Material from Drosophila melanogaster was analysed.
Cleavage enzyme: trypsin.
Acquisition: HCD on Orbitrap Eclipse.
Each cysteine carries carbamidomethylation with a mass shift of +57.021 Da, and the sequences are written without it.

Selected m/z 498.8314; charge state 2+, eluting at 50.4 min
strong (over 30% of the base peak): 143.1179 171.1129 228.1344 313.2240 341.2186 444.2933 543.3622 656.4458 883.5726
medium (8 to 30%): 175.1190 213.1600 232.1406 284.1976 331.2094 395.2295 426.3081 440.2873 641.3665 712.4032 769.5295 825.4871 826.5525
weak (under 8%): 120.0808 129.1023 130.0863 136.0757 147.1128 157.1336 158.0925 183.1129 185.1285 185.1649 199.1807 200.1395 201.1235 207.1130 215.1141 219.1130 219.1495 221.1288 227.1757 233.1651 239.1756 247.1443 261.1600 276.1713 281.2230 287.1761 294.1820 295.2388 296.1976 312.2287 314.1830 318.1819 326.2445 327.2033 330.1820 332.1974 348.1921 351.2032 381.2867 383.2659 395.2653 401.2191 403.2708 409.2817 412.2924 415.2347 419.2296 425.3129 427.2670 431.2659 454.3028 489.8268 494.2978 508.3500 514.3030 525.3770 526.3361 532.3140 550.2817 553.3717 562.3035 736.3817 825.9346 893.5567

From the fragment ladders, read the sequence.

Precursor (2+) at m/z 498.8314: neutral mass 995.648 Da.

In the y series, reading runs from the C-terminus and begins at water plus a proton (19.018):
y1 175.1190: +156.1012 = R
y2 232.1406: +57.0216 = G
y3 331.2094: +99.0688 = V
y4 444.2933: +113.0839 = L/I
y5 543.3622: +99.0689 = V
y6 656.4458: +113.0836 = L/I
y7 769.5295: +113.0837 = L/I
y8 826.5525: +57.0230 = G
y9 883.5726: +57.0201 = G
Last y ion to whole peptide (MH+): 113.08 = L/I

The b-ion series, read from the N-terminus, with a start of 1.007 (one proton):
b2 171.1129: +170.1056 = a gap (could be A + V, or G + L/I, in either order)
b3 228.1344: +57.0215 = G
b4 341.2186: +113.0842 = L/I
b5 454.3028: +113.0842 = L/I
b6 553.3717: +99.0689 = V

The peptide assignment is LGGLLVIVGR, for which the calculated mass is 995.649 Da. The ladders do not distinguish L from I.

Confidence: confident
Peak annotations: [(143.1179, "a2"), (158.0925, "y1-NH3"), (171.1129, "b2"), (175.1190, "y1"), (185.1649, "int(LV-CO)"), (199.1807, "int(LL-CO)"), (200.1395, "a3"), (213.1600, "int(LV)"), (215.1141, "y2-NH3"), (227.1757, "int(LL)"), (228.1344, "b3"), (232.1406, "y2"), (312.2287, "int(VIV)"), (313.2240, "a4"), (314.1830, "y3-NH3"), (326.2445, "int(LLV)"), (331.2094, "y3"), (341.2186, "b4"), (383.2659, "int(GLLV)"), (425.3129, "int(LVIV)"), (426.3081, "a5"), (427.2670, "y4-NH3"), (444.2933, "y4"), (454.3028, "b5"), (489.8268, "parent-H2O^2"), (525.3770, "a6"), (526.3361, "y5-NH3"), (543.3622, "y5"), (553.3717, "b6"), (656.4458, "y6"), (769.5295, "y7"), (826.5525, "y8"), (883.5726, "y9")]
Likely also present: AVLAFVTFK (2+, m/z 498.30): y1 147.1128, b3 284.1976, y2 294.1820, y3 395.2295, y4 494.2978, y5 641.3665, y6 712.4032, y7 825.4871